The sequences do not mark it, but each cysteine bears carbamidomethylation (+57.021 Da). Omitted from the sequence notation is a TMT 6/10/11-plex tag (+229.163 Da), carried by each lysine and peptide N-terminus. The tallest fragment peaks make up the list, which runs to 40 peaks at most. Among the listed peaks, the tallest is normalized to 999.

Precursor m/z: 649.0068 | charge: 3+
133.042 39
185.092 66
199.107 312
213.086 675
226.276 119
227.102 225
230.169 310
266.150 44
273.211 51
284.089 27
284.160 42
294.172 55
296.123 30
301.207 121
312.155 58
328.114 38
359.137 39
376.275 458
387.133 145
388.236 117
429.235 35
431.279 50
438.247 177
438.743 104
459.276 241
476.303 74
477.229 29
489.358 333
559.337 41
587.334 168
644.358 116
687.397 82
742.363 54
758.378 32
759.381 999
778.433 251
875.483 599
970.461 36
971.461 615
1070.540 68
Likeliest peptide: ASAQGDPDVPECLK
P(correct): 99%
Precursor error: -2.2 ppm; Share of listed intensity explained: 88%; Protein's organism: Homo sapiens; Neutral mass: 1943.999 Da; Order taken from the database: P7-D8, E11-C12
Peak assignments:
imm C(cam): 133.042
DP-CO internal: 185.092
PE-CO internal: 199.107
DP internal: 213.086
PE internal: 227.102
tag ion: 230.169
a_1: 273.211
b_1: 301.207
PDV internal: 312.155
DPD internal: 328.114
y_1: 376.275
PEC internal: 387.133
b_2: 388.236
a_3: 431.279
y_5^2+: 438.247
b_3: 459.276
y_2: 489.358
a_4: 559.337
b_4: 587.334
b_5: 644.358
b_6: 759.381
y_4: 778.433
y_5: 875.483
b_8: 971.461

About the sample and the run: This sample is of Homo sapiens origin. Sample conditions: strain: SaOS-2; material: osteosarcoma cells; tmt mix: MST4 overexpression and empty vector control, three replicates each. Digestion protease: trypsin. Mass spectrometer Orbitrap Fusion, fragmentation HCD.